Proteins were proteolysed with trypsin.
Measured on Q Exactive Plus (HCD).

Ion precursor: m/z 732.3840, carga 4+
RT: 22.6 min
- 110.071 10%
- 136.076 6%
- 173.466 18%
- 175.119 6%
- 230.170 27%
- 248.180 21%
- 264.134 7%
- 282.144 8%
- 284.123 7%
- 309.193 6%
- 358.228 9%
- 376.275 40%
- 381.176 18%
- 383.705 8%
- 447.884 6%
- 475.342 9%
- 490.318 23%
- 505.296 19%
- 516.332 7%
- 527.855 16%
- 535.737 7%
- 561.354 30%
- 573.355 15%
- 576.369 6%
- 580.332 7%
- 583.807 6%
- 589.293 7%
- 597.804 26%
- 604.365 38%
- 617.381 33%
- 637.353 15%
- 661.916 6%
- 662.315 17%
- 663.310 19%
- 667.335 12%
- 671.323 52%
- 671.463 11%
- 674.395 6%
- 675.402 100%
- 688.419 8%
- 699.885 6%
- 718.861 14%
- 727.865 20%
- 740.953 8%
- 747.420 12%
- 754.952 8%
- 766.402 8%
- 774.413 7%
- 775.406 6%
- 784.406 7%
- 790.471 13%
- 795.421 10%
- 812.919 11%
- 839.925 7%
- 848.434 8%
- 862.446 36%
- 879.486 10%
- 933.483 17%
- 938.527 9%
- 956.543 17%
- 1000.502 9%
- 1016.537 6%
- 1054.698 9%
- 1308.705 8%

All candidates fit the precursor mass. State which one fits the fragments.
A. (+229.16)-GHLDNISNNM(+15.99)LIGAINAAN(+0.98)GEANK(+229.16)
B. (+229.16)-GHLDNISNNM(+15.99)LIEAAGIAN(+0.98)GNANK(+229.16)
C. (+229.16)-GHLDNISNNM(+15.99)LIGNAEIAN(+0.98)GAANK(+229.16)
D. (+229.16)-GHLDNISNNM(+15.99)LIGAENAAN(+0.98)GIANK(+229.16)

Selected: A, (+229.16)-GHLDNISNNM(+15.99)LIGAINAAN(+0.98)GEANK(+229.16). The counts of b and y ions that match are 15 for A, 11 for B, 11 for C and 12 for D.

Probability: 99%
Labelled peaks:
y1 376.28
y2 490.32
y3 561.35
y5 747.42
y6 862.45
y7 933.48
b5 766.40
b5++ 383.71
b6 879.49
b9++ 597.80
b10++ 671.32
b11++ 727.87
b12++ 784.41
b13++ 812.92
b14++ 848.43
b9-NH3++ 589.29
b10-H2O++ 662.32
b11-H2O++ 718.86
b12-H2O++ 775.41
b14-NH3++ 839.93
imm(H) 110.07
whole tag 230.17